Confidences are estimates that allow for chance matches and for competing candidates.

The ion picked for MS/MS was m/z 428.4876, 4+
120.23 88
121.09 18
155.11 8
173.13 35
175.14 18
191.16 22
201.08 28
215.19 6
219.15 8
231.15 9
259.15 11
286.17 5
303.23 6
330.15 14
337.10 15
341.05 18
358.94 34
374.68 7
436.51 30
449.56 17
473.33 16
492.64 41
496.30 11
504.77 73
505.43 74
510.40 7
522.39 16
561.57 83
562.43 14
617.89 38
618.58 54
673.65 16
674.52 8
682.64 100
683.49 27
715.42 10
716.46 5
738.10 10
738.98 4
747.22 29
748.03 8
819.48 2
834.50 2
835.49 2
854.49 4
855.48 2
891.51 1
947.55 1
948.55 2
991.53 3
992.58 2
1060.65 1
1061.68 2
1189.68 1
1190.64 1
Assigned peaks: 682.64 = y11++, 120.23 = Imm-F, 561.57 = y9++, 504.77 = y8++, 617.89 = y10++, 436.51 = y7++, 747.22 = y12++, 201.08 = b2-H2O, 191.16 = a2, 175.14 = y1, 522.39 = y13+++, 473.33 = y4, 673.65 = y11-H2O++, 337.10 = y8+++, 330.15 = b3-H2O, 738.10 = y12-H2O++, 715.42 = y6, 219.15 = b2, 374.68 = y9+++, 303.23 = y2, 286.17 = y2-NH3, 716.46 = y6 isotope, 854.49 = y7-NH3, 991.53 = y8-NH3, 855.48 = y7-NH3 isotope, 992.58 = y8-NH3 isotope
Proposed peptide: FAEELIHRLEAVQR [99%]
Modified residues: none | Chemical formula: C76H123N23O22 | Protein match: Axin-1 (Axin1, O35625) | Location: 388-401 | Neutral mass: 1709.921 Da | Order not fixed by the main ion series: L9-E10, A11-V12

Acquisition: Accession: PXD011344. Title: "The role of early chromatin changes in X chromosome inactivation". The origin of the sample is Mus musculus. Protease: trypsin. The instrument in this experiment was Orbitrap Fusion; ions were fragmented by HCD. Expect fragment mass errors of up to 0.5 m/z.